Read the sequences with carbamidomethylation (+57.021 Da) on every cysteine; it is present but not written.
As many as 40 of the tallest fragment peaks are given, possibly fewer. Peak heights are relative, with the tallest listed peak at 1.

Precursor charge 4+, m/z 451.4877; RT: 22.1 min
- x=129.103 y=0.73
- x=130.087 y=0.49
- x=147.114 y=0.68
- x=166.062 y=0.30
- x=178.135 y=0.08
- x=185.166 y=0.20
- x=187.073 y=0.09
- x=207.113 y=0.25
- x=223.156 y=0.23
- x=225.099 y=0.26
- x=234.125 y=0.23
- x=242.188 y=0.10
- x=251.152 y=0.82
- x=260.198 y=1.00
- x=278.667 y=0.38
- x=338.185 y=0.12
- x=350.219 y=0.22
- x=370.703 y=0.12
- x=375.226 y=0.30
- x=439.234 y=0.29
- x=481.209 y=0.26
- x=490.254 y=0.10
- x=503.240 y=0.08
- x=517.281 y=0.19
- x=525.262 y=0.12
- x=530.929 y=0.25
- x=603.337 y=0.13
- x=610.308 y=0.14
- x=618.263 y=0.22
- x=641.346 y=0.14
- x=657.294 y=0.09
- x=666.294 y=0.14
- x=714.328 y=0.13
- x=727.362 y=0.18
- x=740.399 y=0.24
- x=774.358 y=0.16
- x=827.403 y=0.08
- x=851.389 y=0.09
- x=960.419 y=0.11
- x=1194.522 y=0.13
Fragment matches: {"y(1)": 147.11, "y(2)": 260.20, "y(3)": 375.23, "y(4)": 490.25, "y(5)": 603.34, "y(6)": 740.40, "y(6)²⁺": 370.70, "y(7)²⁺": 439.23, "y(9)²⁺": 517.28, "y(11)²⁺": 610.31, "y(13)²⁺": 727.36, "y(14)³⁺": 530.93, "b(3)": 350.22, "b(6)": 641.35, "b(8)": 827.40, "y(1)-H2O": 129.10, "y(1)-NH3": 130.09, "y(2)-H2O": 242.19, "a(2)": 185.17, "int. GE": 187.07, "int. LH-CO": 223.16, "int. HS": 225.10, "int. LH": 251.15, "int. LHS": 338.19, "int. HLDN[Deamidated]": 481.21, "int. HHLD": 503.24}
Proposed peptide: VLHSFGEGVHHLDN[Deamidated]LK (confidence 0.99)
Modifications: deamidation on N14
Theoretical neutral mass: 1801.9111 Da
Backbone bonds with an ion: 13 of 15
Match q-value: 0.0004
Observed mass: 1801.922 Da
Order not fixed by the main ion series: V1-L2, S4-F5

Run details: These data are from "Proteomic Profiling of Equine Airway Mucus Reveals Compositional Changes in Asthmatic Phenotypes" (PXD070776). Organism(s): Equus caballus. Experimental condition: material: airway mucus from bronchoalveolar lavage fluid; extract: Alcian Blue precipitated mucus pellet, FASP tryptic digest. Proteins were digested with trypsin. MS/MS on Q Exactive HF, fragmentation by HCD.